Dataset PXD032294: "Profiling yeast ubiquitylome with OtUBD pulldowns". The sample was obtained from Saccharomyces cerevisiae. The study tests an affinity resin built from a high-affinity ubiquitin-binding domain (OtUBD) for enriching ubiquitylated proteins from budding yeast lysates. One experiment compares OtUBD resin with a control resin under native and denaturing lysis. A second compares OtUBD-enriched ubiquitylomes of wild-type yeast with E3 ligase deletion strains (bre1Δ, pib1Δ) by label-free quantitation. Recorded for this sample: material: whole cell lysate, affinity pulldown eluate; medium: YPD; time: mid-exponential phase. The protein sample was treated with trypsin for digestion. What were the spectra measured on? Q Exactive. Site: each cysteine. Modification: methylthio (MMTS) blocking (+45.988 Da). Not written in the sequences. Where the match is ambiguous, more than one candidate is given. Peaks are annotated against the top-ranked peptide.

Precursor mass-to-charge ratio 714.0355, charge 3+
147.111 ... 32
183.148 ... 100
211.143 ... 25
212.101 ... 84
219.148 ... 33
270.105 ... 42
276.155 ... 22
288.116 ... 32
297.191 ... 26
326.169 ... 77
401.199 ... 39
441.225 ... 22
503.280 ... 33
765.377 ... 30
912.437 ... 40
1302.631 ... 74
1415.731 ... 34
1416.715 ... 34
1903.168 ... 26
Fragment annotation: [(147.111, "y1 +K"), (276.155, "y2 +E"), (503.280, "y4 +NI"), (765.377, "y6 +FD"), (912.437, "y7 +F"), (1302.631, "y10 +FDK"), (1415.731, "y11 +L"), (212.101, "b3 +GGP"), (183.148, "int. PL-CO"), (211.143, "int. PL"), (288.116, "int. DTA"), (326.169, "int. PLD"), (401.199, "int. LDTA")]
Peptide: GGPLDTAILFDKFFDNIEK 90%
Mods: none; Formula: C100H150N22O30; Theoretical neutral mass: 2139.0888 Da; Matched intensity: 77%; Cleavages seen: 8 of 18; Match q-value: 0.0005; Source protein: Carbamoyl phosphate synthase arginine-specific small chain (CPA1, P07258); Order not shown by the fragments: G1-P3, L4-I8, F10-K12, F14-D15, N16-I17